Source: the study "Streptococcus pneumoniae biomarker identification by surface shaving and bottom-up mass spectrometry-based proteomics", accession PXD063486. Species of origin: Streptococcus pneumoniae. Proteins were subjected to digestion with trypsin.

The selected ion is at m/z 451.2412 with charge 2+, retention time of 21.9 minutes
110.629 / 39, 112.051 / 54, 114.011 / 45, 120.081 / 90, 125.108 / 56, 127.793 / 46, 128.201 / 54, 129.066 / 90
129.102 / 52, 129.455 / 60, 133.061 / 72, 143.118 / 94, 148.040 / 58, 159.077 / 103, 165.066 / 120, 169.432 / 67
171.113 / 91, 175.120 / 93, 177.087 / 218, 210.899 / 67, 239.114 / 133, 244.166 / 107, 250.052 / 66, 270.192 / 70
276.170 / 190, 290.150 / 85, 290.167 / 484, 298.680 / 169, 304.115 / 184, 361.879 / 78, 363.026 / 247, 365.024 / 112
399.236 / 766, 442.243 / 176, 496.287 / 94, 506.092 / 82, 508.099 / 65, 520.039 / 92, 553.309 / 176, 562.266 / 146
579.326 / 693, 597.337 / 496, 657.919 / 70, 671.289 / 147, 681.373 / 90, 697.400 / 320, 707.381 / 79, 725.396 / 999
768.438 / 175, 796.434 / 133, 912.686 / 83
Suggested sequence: RLEPTQAS
Confidence in the match: 99%
Runners-up: nothing close
Modified residues: none; Theoretical neutral mass: 900.4665 Da; Explained intensity: 55%; Bond coverage: 6 of 7; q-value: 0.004; Termini: one end was not made by the enzyme
Interpreted peaks: b6+ at 725.396, b3+ at 399.236, b5-H2O+ at 579.326, b5+ at 597.337, b5-H2O++ at 290.167, a6+ at 697.400, y2+ at 177.087, a7+ at 768.438, b7+ at 796.434, y2-H2O+ at 159.077, b4+ at 496.287, b6-H2O+ at 707.381, b2+ at 270.192